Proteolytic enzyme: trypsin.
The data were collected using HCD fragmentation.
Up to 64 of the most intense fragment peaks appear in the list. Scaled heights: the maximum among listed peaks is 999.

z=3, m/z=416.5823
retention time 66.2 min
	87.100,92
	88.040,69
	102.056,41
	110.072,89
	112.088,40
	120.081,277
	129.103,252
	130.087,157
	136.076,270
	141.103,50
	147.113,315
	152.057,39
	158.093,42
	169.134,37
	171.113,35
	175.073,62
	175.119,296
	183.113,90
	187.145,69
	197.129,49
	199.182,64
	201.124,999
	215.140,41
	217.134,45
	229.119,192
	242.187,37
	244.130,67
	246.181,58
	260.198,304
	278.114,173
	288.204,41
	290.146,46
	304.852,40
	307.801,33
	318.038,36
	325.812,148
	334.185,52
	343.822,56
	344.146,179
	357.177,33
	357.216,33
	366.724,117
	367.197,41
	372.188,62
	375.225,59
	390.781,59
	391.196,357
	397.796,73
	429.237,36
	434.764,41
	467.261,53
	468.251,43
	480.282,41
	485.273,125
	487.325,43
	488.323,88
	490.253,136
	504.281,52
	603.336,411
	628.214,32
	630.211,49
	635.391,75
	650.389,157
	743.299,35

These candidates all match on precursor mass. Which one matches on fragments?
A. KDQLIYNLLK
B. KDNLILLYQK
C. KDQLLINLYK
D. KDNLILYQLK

Chosen: A (KDQLIYNLLK).

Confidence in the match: very strong, 99%
Marked peaks:
| m/z | ion |
|---|---|
| 391.196 | int(IYN) |
| 147.113 | y1+ |
| 260.198 | y2+ |
| 136.076 | imm Y |
| 129.103 | y1-H2O+ |
| 130.087 | y1-NH3+ |
| 650.389 | y5+ |
| 485.273 | b4+ |
| 88.040 | imm D |
| 187.145 | y3++ |
| 244.130 | b2+ |
| 372.188 | b3+ |
| 467.261 | b4-H2O+ |
| 504.281 | int(LIYN) |
| 487.325 | y4+ |
| 468.251 | b4-NH3+ |
| 242.187 | y2-H2O+ |
| 357.177 | int(DQL) |